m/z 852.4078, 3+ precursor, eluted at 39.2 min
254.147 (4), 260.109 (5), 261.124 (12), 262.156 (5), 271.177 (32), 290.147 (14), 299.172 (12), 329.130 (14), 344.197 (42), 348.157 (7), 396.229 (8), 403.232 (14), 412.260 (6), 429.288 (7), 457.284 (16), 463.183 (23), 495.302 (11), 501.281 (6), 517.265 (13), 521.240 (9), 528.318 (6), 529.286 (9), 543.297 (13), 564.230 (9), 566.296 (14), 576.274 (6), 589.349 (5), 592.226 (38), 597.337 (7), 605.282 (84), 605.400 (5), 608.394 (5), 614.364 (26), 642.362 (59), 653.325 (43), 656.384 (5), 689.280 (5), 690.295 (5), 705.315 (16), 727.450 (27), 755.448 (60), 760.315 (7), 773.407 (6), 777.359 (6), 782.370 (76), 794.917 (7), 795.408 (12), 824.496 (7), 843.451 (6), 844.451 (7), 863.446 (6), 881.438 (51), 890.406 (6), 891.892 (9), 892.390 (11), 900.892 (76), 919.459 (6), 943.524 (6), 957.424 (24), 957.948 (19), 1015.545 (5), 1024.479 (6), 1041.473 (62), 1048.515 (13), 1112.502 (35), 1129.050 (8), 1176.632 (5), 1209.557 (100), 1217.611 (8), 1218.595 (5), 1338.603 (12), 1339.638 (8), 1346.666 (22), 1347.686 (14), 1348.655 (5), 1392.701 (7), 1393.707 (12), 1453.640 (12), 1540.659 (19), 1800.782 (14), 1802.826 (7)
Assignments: 290.147 y2 +DR, 403.232 y3 +L, 566.296 y4 +Y, 653.325 y5 +S, 782.370 y6 +E, 881.438 y7 +V, 1041.473 y8 +C(+57.02), 521.240 y8²⁺, 1112.502 y9 +A, 1209.557 y10 +P, 605.282 y10²⁺, 1338.603 y11 +E, 1453.640 y12 +D, 1540.659 y13 +S, 1800.782 y15 +PY, 900.892 y15²⁺, 957.424 y16²⁺ +L, 1129.050 y19²⁺ +PFV, 299.172 b4, 396.229 b5 +P, 543.297 b6 +F, 642.362 b7 +V, 755.448 b8 +L, 1217.611 b12, 1346.666 b13 +E, 891.892 y15-H2O²⁺, 892.390 y15-NH3²⁺, 271.177 a4, 614.364 a7, 727.450 a8, 260.109 C(+57.02)V internal, 261.124 PY internal, 329.130 PAC(+57.02) internal, 344.197 PFV internal, 348.157 PYS internal, 457.284 LPFV internal, 463.183 PYSD internal, 592.226 PYSDE internal, 689.280 PYSDEP internal
Best match: AGGLPFVLPYSDEPAC(+57.02)VESYLDR (99%)
Formula: C115H171N27O37S | Theoretical neutral mass: 2554.2050 Da | Precursor error: -1.3 ppm | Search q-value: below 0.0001 | Protein: Class I glutamine amidotransferase family protein (MXAN_5086, Q1D283) | Species: Myxococcus xanthus | Neutral mass: 2554.202 Da | Order taken from the database: A1-L4, P9-Y10, D22-R23

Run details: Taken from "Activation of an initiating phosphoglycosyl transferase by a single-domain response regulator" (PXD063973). The origin of the sample is Myxococcus xanthus DK 1622. Sample details: strain: DK1622 background; material: cells. The proteins underwent trypsin digestion. The instrument was Orbitrap Exploris 480, and the fragmentation method was HCD.